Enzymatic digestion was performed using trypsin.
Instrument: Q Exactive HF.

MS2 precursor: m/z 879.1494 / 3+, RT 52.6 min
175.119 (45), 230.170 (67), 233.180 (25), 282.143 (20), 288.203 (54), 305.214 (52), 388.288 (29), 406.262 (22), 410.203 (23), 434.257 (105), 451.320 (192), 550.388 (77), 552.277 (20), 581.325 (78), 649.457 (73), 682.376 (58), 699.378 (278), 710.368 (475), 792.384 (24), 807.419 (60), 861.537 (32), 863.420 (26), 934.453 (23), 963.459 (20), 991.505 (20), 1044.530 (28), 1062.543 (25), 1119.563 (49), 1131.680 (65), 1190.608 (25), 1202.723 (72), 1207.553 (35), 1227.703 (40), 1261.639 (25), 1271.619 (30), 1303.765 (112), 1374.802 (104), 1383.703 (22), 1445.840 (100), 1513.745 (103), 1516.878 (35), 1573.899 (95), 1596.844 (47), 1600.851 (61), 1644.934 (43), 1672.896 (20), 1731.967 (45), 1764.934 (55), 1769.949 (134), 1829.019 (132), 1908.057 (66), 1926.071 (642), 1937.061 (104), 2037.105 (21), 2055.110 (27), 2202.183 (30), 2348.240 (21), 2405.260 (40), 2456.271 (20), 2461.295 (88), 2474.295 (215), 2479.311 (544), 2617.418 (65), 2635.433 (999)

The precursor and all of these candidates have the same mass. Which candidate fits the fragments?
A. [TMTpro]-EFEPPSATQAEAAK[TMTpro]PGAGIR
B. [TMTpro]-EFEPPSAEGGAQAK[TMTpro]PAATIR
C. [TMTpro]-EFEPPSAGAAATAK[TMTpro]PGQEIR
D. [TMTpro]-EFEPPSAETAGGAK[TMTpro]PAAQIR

Candidate C. Matching the b and y ions to the spectrum gives 17 for A, 17 for B, 27 for C and 17 for D.

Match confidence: high
Marked peaks: 2635.43 precursor; 1926.07 y17; 710.37 b3; 699.38 y6; 1829.02 y16; 1303.77 y9; 434.26 b1; 1937.06 b14; 1374.80 y10; 1445.84 y11; 1573.90 y13; 581.33 b2; 1202.72 y8; 1908.06 y17-H2O; 1131.68 y7; 807.42 b4; 682.38 a3; 288.20 y2; 305.21 cleaved tag; 1119.56 b8; 175.12 y1; 1731.97 y15; 1644.93 y14; 1516.88 y12; 2202.18 y19; 1044.53 b7-H2O; 2055.11 y18; 1261.64 b10; 1190.61 b9; 1062.54 b7; 410.20 int(PPSAG); 406.26 a1; 2037.11 y18-H2O; 2348.24 b18; 282.14 int(PPS); 991.51 b6